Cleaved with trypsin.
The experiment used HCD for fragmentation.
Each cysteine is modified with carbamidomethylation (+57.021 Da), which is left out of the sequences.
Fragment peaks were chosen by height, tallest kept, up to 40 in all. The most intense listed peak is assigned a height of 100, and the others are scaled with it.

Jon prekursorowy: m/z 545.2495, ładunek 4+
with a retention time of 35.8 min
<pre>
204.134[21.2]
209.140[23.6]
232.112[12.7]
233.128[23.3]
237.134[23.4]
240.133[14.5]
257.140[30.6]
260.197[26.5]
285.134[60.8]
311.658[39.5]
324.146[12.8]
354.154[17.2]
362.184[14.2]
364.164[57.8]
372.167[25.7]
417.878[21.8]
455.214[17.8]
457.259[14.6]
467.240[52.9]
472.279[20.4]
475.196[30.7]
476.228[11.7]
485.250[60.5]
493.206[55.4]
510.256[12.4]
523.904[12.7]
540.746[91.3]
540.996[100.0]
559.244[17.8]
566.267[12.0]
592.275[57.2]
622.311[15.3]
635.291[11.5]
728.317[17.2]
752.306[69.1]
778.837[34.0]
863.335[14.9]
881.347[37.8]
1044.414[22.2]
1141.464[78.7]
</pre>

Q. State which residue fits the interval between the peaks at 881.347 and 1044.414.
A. The observed gap, 163.067, agrees with the residue mass of tyrosine (Y), 163.063.

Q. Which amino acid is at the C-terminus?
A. K = lysine.

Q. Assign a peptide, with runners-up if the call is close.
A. {"HFSIHTGEKPYECVECGK": 0.99}

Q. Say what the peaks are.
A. 204.134 (y2), 257.140 (a2), 285.134 (b2), 311.658 (b5^2), 354.154 (b3-18), 362.184 (b6^2), 364.164 (y3), 372.167 (b3), 455.214 (b8^2), 467.240 (b4-18), 475.196 (y4-18), 476.228 (b12^3), 485.250 (b4), 493.206 (y4), 510.256 (b9-18^2), 540.746 (precursor-18^4), 540.996 (precursor-17^4), 592.275 (y5), 622.311 (b5), 728.317 (y12^2), 752.306 (y6), 778.837 (y13^2), 863.335 (y7-18), 881.347 (y7), 1044.414 (y8), 1141.464 (y9)